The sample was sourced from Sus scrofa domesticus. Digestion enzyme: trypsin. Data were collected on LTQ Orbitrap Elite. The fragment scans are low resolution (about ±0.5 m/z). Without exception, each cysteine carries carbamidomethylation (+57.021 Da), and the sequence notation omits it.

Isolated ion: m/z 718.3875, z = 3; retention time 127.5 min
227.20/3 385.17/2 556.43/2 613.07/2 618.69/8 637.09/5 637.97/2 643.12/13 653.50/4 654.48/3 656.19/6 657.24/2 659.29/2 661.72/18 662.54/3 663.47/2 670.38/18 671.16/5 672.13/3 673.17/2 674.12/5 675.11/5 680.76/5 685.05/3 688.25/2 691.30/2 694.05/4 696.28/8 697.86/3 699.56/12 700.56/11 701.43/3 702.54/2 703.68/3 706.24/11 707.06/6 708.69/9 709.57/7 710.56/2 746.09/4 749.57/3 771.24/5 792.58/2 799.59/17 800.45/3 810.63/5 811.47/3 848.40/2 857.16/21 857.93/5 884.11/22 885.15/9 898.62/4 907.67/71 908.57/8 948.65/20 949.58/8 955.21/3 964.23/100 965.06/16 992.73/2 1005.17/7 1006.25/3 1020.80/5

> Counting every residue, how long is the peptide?
20 residues long.

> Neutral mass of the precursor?
2152.141 Da, calculated as (m/z − 1.00728) × 3.

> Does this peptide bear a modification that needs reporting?
No, none to report.

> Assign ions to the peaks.
y_13++ = 706.24; y_15++ +GE = 799.59; y_16++ +D = 857.16; y_17++ +T = 907.67; y_18++ +I = 964.23; y_18+++ = 643.12; b_2 +IL = 227.20; b_5 +ITD = 556.43; b_14++ = 749.57; b_12-H2O++ = 618.69

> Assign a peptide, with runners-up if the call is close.
1. ILITDGEAQDVVKDPAEALR 99%

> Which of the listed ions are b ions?
b2, b5 and b14.

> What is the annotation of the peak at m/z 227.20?
The signal at m/z 227.20 is annotated b_2: the first 2 residues (IL), charge 1+.

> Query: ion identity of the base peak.
You are looking at y_18++ at m/z 964.23, which corresponds to the last 18 residues (ITDGEAQDVVKDPAEALR), charge 2+.

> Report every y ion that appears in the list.
y13, y15, y16, y17 and y18.